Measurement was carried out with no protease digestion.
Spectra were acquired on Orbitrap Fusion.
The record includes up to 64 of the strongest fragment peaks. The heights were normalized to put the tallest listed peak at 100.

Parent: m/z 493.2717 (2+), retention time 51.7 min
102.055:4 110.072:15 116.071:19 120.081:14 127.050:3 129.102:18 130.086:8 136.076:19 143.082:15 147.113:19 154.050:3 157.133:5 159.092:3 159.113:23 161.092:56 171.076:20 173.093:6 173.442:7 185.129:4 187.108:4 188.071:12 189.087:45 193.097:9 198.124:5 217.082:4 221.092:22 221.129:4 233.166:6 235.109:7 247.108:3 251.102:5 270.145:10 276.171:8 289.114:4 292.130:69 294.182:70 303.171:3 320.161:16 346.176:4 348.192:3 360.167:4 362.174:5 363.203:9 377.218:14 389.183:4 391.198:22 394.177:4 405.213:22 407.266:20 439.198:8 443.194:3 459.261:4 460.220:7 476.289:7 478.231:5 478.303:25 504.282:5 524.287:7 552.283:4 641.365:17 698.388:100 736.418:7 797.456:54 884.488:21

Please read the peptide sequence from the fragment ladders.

For precursor m/z 493.2717 and charge 2+: neutral mass 984.529 Da.

In the y series, reading runs from the C-terminus and begins at water plus a proton (19.018):
y1 147.113: +128.095 = K
y2 294.182: +147.069 = F
y3 407.266: +113.084 = L/I
y4 478.303: +71.037 = A
y5 641.365: +163.062 = Y
y6 698.388: +57.023 = G
y7 797.456: +99.068 = V
y8 884.488: +87.032 = S
What remains between the final y ion and the whole peptide (MH+)? 101.05 = T

It matches TSVGYAIFK, which is 984.528 Da by calculation. The masses do not tell L from I, so that choice is not read from the ladders.

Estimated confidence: secure, 99%
Peak labels:
m/z 120.081: Imm-F
m/z 129.102: y1-H2O
m/z 130.086: y1-NH3
m/z 136.076: Imm-Y
m/z 147.113: y1
m/z 157.133: AI-CO internal
m/z 159.113: SV-CO internal
m/z 161.092: a2
m/z 171.076: b2-H2O
m/z 185.129: AI internal
m/z 187.108: SV internal
m/z 189.087: b2
m/z 193.097: GY-CO internal
m/z 221.092: GY internal
m/z 235.109: YA internal
m/z 270.145: b3-H2O
m/z 276.171: y2-H2O
m/z 292.130: GYA internal
m/z 294.182: y2
m/z 320.161: VGY internal
m/z 348.192: YAI internal
m/z 391.198: VGYA internal
m/z 405.213: GYAI internal
m/z 407.266: y3
m/z 478.303: y4
m/z 641.365: y5
m/z 698.388: y6
m/z 797.456: y7
m/z 884.488: y8